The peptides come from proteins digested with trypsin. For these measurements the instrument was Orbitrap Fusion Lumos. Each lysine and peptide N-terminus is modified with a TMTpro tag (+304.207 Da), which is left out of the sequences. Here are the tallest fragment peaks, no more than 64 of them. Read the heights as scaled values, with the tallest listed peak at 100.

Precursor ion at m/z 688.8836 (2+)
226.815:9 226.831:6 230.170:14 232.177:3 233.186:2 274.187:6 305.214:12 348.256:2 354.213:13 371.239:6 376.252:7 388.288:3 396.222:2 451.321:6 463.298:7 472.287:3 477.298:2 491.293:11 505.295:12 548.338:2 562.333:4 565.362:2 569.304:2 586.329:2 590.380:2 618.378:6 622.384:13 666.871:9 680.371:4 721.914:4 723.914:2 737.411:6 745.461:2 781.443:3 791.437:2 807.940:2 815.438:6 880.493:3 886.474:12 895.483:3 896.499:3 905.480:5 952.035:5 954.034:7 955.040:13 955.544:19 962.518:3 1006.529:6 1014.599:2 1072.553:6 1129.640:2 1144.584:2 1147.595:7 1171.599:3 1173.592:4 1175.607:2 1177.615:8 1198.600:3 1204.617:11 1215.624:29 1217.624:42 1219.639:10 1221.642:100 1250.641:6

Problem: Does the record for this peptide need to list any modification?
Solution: The answer is no.

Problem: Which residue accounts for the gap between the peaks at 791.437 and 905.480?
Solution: The spacing comes out at 114.043. That corresponds to asparagine (N), residue mass 114.043.

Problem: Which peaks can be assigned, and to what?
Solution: y2 at 274.187; y3 at 371.239; y4 at 472.287; y5 at 586.329; y7 at 815.438; y8 at 886.474; b1 at 491.293; b2 at 562.333; b4 at 791.437; b5 at 905.480; b6 at 1006.529; y3-NH3 at 354.213; y5-NH3 at 569.304; a1 at 463.298; p-NH3(2+) at 680.371; tag ion at 305.214

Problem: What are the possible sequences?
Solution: WAQTNTPVR
Chance of being right: 99%

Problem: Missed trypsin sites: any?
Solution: Missed sites: 0.